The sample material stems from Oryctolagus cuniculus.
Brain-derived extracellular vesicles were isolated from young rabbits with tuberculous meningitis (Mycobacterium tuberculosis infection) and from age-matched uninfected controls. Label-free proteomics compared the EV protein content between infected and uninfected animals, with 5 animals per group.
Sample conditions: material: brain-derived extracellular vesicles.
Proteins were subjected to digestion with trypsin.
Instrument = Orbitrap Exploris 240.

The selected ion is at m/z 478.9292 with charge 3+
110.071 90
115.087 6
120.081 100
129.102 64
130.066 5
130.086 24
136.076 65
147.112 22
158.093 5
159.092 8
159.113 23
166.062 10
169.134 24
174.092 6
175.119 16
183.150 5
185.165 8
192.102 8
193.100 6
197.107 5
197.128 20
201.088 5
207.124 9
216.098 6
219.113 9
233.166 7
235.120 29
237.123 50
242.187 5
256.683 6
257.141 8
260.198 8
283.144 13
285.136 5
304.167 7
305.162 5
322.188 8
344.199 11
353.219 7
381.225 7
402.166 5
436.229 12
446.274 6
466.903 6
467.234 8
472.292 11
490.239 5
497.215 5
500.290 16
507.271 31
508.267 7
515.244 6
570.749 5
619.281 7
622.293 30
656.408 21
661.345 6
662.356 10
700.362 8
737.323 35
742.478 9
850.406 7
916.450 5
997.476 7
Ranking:
  IKPVFIDDANFR, probability 99%
Modified residues: none | Precursor error: -0.6 ppm | Cleavages seen: 10 of 11 | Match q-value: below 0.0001 | Precursor neutral mass: 1433.766 Da | Order taken from the database: P3-V4
Interpreted peaks:
* 175.119 = y1
* 322.188 = y2
* 436.229 = y3
* 507.271 = y4
* 622.293 = y5
* 737.323 = y6
* 850.406 = y7
* 997.476 = y8
* 661.345 = y11(2+)
* 242.187 = b2
* 158.093 = y1-17
* 305.162 = y2-17
* 490.239 = y4-17
* 344.199 = int PVF
* 472.292 = int KPVF
* 120.081 = Imm-F